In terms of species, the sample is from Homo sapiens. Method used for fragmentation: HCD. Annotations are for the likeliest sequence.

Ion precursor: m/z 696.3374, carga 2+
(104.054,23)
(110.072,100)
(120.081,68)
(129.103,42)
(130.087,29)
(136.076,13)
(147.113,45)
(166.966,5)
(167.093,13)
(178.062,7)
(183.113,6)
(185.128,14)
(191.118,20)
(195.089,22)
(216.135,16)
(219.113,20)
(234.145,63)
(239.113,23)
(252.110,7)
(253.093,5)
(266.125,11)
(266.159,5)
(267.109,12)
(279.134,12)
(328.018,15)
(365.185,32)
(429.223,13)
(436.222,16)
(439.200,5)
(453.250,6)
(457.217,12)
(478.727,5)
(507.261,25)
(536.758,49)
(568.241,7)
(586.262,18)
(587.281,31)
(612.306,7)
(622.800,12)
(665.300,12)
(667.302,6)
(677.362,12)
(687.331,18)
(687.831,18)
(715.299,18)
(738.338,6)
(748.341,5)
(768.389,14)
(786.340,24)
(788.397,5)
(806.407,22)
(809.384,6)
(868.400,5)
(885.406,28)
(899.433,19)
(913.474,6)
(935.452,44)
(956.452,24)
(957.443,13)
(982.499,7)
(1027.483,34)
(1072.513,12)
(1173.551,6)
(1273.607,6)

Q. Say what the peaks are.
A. {"147.113": "y(1)+ +K", "234.145": "y(2)+ +S", "365.185": "y(3)+ +M", "436.222": "y(4)+ +A", "507.261": "y(5)+ +A", "677.362": "y(7)+ +AV", "806.407": "y(8)+ +E", "935.452": "y(9)+ +E", "1072.513": "y(10)+ +H", "536.758": "y(10)++", "1173.551": "y(11)+ +T", "587.281": "y(11)++", "622.800": "y(12)++ +A", "219.113": "b(2)+ +FA", "457.217": "b(4)+ +TH", "586.262": "b(5)+ +E", "715.299": "b(6)+ +E", "786.340": "b(7)+ +A", "885.406": "b(8)+ +V", "956.452": "b(9)+ +A", "478.727": "b(9)++", "1027.483": "b(10)+ +A", "129.103": "y(1)-H2O+", "130.087": "y(1)-NH3+", "216.135": "y(2)-H2O+", "788.397": "y(8)-H2O+", "568.241": "b(5)-H2O+", "191.118": "a(2)+", "429.223": "a(4)+", "687.331": "precursor-H2O++", "687.831": "precursor-NH3++", "239.113": "internal TH", "267.109": "internal HE", "104.054": "imm. M", "110.072": "imm. H", "120.081": "imm. F"}

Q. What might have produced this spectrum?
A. FATHEEAVAAMSK
Reliability: firm

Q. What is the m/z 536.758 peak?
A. Ion y(10)++ is the peak at m/z 536.758: the last 10 residues (HEEAVAAMSK), charge 2+.

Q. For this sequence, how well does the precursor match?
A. Error in ppm: +3.7 (calculated m/z 696.3348).

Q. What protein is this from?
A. Heterogeneous nuclear ribonucleoprotein F (HNRNPF, P52597), residues 335 to 347.

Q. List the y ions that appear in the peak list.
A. y1, y2, y3, y4, y5, y7, y8, y9, y10, y11 and y12.